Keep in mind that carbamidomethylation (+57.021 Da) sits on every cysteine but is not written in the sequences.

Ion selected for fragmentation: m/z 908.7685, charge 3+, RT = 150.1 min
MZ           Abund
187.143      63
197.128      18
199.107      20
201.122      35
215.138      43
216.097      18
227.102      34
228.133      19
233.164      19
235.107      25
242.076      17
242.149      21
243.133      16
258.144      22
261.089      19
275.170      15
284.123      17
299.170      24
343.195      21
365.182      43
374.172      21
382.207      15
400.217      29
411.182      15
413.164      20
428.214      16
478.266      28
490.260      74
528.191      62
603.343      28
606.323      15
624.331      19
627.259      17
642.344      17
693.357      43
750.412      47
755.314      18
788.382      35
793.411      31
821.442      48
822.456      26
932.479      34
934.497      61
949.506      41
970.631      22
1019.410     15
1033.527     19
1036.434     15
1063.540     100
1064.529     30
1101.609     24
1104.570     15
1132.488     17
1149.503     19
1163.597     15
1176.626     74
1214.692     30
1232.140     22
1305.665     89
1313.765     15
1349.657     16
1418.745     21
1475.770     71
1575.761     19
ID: DSGLNWTDFLPEGEDVQAFISQQK
Confidence: 0.90
Backbone bonds with an ion: 10 of 23
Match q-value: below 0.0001
Protein: Eukaryotic translation initiation factor 4 gamma 3 (EIF4G3, A0A671YG19)
Precursor neutral mass: 2723.284 Da
Peak identities:
m/z 275.170: y2
m/z 490.260: y4
m/z 603.343: y5
m/z 750.412: y6
m/z 821.442: y7
m/z 949.506: y8
m/z 1163.597: y10
m/z 1349.657: y12
m/z 1575.761: y14
m/z 788.382: y14^2
m/z 1036.434: b9
m/z 258.144: y2-NH3
m/z 932.479: y8-NH3
m/z 242.076: b3-H2O
m/z 1019.410: b9-NH3
m/z 1132.488: b10-NH3
m/z 284.123: internal PEG
m/z 299.170: internal VQA
m/z 413.164: internal PEGE
m/z 528.191: internal PEGED
m/z 627.259: internal PEGEDV

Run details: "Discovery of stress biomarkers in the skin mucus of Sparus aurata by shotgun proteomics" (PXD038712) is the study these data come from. Origin (species): Sparus aurata. Experimental condition: material: skin mucus; treatment: hypoxia. For digestion, trypsin was used. MS instrument: Q Exactive.